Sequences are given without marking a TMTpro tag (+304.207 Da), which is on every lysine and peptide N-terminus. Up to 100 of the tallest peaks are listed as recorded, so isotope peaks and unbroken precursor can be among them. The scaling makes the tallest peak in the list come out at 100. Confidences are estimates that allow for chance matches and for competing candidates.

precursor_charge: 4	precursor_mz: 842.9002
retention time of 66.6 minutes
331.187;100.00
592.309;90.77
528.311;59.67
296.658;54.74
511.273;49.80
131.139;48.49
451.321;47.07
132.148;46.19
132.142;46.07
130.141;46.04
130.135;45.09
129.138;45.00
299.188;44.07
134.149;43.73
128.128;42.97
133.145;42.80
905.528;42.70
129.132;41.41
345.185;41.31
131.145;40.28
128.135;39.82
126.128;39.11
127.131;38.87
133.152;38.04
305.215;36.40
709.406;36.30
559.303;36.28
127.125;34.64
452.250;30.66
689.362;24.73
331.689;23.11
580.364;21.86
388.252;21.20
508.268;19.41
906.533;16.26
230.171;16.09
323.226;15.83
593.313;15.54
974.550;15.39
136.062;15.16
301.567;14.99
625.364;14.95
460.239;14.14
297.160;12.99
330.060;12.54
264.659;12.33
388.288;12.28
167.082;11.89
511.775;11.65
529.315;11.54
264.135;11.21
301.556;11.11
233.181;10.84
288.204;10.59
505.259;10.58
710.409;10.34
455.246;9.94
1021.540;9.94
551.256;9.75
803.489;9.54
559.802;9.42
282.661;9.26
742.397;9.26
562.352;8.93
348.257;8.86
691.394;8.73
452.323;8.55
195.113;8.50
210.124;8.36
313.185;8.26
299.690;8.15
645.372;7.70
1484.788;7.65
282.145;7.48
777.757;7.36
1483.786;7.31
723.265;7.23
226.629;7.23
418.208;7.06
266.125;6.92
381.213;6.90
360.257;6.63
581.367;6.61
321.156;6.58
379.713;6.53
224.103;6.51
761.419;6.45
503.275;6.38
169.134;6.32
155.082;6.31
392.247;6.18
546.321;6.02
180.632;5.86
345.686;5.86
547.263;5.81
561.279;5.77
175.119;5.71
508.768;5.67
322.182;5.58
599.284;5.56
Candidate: M[Oxidation]AS[Phospho]PPPSGPPSAAHTPFHQS[Phospho]PVEEK selected as M+1
Confidence: fairly confident
Monoisotopic mass: 3366.5642 Da | Residues whose order the peaks leave open: A2-S20, P21-V22
Annotation: 451.321 [y1], 580.364 [y2], 709.406 [y3], 905.528 [y5], 452.250 [b1], 562.352 [y2-18], 691.394 [y3-18], 974.550 [y6-98], 1483.786 [y10-98], 742.397 [y10-98^2+], 592.309 [b3-98], 689.362 [b4-98], 264.135 [int. PPS-18], 282.145 [int. PPS], 561.279 [int. PPSAAH], 305.215 [cleaved tag], 126.128 [reporter ion], 127.125 [reporter ion], 127.131 [reporter ion], 128.128 [reporter ion], 128.135 [reporter ion], 129.132 [reporter ion], 129.138 [reporter ion], 130.135 [reporter ion], 130.141 [reporter ion], 131.139 [reporter ion], 131.145 [reporter ion], 132.142 [reporter ion], 132.148 [reporter ion], 133.145 [reporter ion], 133.152 [reporter ion], 134.149 [reporter ion], 452.323 [y1 M+1], 581.367 [y2 M+1], 593.313 [b3-98 M+1], 710.409 [y3 M+1], 906.533 [y5 M+1], 1484.788 [y10-98 M+1]

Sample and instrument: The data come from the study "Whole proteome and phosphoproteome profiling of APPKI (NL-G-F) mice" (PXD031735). The sample originates from Mus musculus. Brain proteome and phosphoproteome of APP knock-in (NL-G-F) mice were profiled with TMT labelling and compared with wild type controls to understand molecular changes in amyloid pathology. Conditions of this sample: material: brain. The digesting enzyme was trypsin. The measurements used Q Exactive HF as the mass spectrometer and HCD for fragmentation.